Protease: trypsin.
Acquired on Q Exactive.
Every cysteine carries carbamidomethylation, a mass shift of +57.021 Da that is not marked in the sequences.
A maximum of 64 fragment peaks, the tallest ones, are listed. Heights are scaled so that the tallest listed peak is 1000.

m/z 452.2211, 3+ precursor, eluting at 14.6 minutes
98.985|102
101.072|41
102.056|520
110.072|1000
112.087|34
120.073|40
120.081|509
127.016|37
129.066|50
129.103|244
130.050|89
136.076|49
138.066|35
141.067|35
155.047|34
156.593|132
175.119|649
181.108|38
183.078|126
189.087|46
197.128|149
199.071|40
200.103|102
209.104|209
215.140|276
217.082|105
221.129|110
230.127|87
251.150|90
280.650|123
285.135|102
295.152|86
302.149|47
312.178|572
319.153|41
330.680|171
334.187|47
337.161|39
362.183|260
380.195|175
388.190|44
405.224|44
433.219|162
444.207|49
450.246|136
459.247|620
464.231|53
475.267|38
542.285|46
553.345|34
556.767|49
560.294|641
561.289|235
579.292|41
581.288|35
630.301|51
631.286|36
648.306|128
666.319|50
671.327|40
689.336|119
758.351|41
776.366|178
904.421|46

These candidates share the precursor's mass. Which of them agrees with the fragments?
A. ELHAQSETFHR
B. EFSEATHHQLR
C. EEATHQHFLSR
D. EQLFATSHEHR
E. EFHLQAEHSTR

Candidate A: ELHAQSETFHR. How many b and y ions match? 14 for A, 1 for B, 1 for C, 3 for D and 1 for E.

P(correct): 99%
Peak labels: H immonium 110.072; y1 175.119; y4 560.294; y3 459.247; y2 312.178; a1 102.056; F immonium 120.081; a2 215.140; b3-H2O 362.183; int(HA) 209.104; y6 776.366; b3 380.195; b4-H2O 433.219; int(LHAQ) 450.246; y2 2+ 156.593; b6-H2O 648.306; y4 2+ 280.650; y5 689.336; int(SE) 217.082; int(AQ) 200.103; int(FH) 285.135; int(LH) 251.150; y3 2+ 230.127; y2-NH3 295.152; b6 666.319; y9 2+ 556.767; y7-NH3 2+ 444.207; y4-H2O 542.285; y7 904.421; int(SE-CO) 189.087; y6-H2O 758.351; b5 579.292; Q immonium 101.072; y5-H2O 671.327; int(SE-H2O) 199.071; int(HAQ) 337.161; int(HA-CO) 181.108; R-NH3 immonium 112.087